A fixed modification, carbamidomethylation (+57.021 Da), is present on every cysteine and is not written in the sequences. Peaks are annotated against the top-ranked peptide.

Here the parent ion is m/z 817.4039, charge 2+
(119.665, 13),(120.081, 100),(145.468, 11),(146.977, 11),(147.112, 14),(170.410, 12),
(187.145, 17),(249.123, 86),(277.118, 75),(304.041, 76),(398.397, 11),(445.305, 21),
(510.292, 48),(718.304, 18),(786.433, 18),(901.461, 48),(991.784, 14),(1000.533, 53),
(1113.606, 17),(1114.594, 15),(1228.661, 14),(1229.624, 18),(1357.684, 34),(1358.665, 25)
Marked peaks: {"120.081": "F immonium", "147.112": "y1", "249.123": "a2", "277.118": "b2", "510.292": "y4", "786.433": "y6", "901.461": "y7", "1000.533": "y8", "1113.606": "y9", "1228.661": "y10", "1357.684": "y11"}
Plausible peptides:
#1 FEEDLVDYISYLK [99%]
Elemental formula: C77H112N14O25
Calculated mass: 1632.7923 Da
Intensity explained: 66%
Bond coverage: 8 of 12
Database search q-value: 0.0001
From protein: Splicesome-associated protein, putative (TGME49_221950, A0A125YUB5)
Position in protein: 223-235
Neutral mass: 1632.793 Da

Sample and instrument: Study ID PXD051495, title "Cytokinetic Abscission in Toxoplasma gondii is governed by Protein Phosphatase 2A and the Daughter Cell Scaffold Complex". The sample was obtained from Toxoplasma gondii. The study characterizes a predicted protein phosphatase 2A complex (PP2A-2) and Daughter Cell Scaffold proteins needed for cytokinetic abscission in Toxoplasma gondii tachyzoites. Co-immunoprecipitation of epitope-tagged PP2A-A2 (myc) and PP2A-C2 (Ty) from conditional knockdown strains, with the parental DiCre strain as control, was analysed by mass spectrometry to find interacting partners, in one biological replicate; the soluble input fraction was also analysed. Parasite lysates immunoprecipitated with anti-Ty or anti-myc on protein A beads; iST kit (IP) or urea/trypsin in-solution digestion (input); nanoLC C18 90 min gradient, Q Exactive HF, data-dependent HCD. Digestion protease: trypsin. Measured on Q Exactive HF.